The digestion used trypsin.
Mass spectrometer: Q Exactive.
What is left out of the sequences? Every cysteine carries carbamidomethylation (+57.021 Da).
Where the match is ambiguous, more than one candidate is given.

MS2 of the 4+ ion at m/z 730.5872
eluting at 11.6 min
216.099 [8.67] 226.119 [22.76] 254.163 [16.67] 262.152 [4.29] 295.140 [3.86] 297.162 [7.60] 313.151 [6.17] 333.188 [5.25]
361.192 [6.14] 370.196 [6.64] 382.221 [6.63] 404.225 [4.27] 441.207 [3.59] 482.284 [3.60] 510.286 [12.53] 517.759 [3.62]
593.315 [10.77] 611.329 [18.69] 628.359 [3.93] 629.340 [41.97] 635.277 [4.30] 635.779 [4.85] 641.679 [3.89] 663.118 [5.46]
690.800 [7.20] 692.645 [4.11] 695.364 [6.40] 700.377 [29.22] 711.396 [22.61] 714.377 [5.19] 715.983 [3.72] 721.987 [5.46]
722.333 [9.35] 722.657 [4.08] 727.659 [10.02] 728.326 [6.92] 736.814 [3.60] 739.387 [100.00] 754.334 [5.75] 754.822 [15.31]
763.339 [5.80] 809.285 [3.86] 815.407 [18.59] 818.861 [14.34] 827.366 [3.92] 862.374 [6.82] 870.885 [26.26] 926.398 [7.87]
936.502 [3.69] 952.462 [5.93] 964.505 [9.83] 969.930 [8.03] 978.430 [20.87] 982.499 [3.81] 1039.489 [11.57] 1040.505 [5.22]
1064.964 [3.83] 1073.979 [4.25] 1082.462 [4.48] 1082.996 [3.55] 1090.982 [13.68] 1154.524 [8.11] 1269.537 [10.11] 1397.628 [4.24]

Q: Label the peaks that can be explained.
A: int QS at 216.099; int PQ at 226.119; b2 at 254.163; y2 at 262.152; int PQS-H2O at 295.140; b5-H2O²⁺ at 297.162; int PQS at 313.151; y3 at 333.188; b6-H2O²⁺ at 361.192; b6²⁺ at 370.196; b3 at 382.221; y4 at 404.225; int QPQS at 441.207; a4 at 482.284; b4 at 510.286; b9-NH3²⁺ at 517.759; b5-H2O at 593.315; b5 at 611.329; y6 at 629.340; y12²⁺ at 635.277; y12²⁺ 13C at 635.779; y13-NH3²⁺ at 690.800; y7 at 700.377; a6 at 711.396; y20³⁺ at 727.659; b6 at 739.387; y14-H2O²⁺ at 754.334; y14-NH3²⁺ at 754.822; y14²⁺ at 763.339; y8 at 815.407; y15-NH3²⁺ at 818.861; y15²⁺ at 827.366; y16-NH3²⁺ at 862.374; y16²⁺ at 870.885; y17-NH3²⁺ at 926.398; a8 at 936.502; y9 at 952.462; b8 at 964.505; y18²⁺ at 978.430; y10 at 1039.489; y20-NH3²⁺ at 1082.462; y20²⁺ at 1090.982; y11 at 1154.524; y12 at 1269.537

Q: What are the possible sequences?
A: RPQQTQPQSQSQQQDDSHDAPQAASR
How sure: 99%

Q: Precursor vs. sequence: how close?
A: m/z (calc) = 730.5886; error = -1.9 ppm.

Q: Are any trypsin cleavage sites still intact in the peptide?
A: Zero missed sites.

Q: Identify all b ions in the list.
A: b2, b3, b4, b5, b6 and b8.